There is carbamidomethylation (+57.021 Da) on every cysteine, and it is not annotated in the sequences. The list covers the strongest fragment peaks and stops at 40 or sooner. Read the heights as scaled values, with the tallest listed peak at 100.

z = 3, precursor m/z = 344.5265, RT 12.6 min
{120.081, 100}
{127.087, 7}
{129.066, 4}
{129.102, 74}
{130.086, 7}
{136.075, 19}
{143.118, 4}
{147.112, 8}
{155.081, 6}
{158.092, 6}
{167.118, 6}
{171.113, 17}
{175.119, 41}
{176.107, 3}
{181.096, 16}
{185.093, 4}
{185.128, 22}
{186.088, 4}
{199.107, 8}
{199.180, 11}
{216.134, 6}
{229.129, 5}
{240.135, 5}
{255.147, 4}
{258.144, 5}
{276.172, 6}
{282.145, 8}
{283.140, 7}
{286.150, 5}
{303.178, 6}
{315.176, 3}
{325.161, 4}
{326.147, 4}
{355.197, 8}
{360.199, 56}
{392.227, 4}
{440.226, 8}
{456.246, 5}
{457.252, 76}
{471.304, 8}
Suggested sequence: FKPTTPGQR (prob. 0.98)
PTMs: none
Calculated mass: 1030.5560 Da
Mass error: +1.6 ppm
Matched intensity: 62%
Bond coverage: 5 of 8
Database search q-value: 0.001
Stretches of unproven order: F1-K2, P3-T5
Labelled peaks: 120.081 -> F immonium; 127.087 -> int(PG-CO); 155.081 -> int(PG); 158.092 -> y1-NH3; 171.113 -> int(PT-CO); 175.119 -> y1; 181.096 -> int(PT-H2O); 186.088 -> int(GQ); 199.107 -> int(PT); 229.129 -> y4++; 276.172 -> b2; 283.140 -> int(PGQ); 286.150 -> y2-NH3; 303.178 -> y2; 360.199 -> y3; 440.226 -> y4-NH3; 457.252 -> y4

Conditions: Protease used: trypsin. Measured on Q Exactive HF (HCD).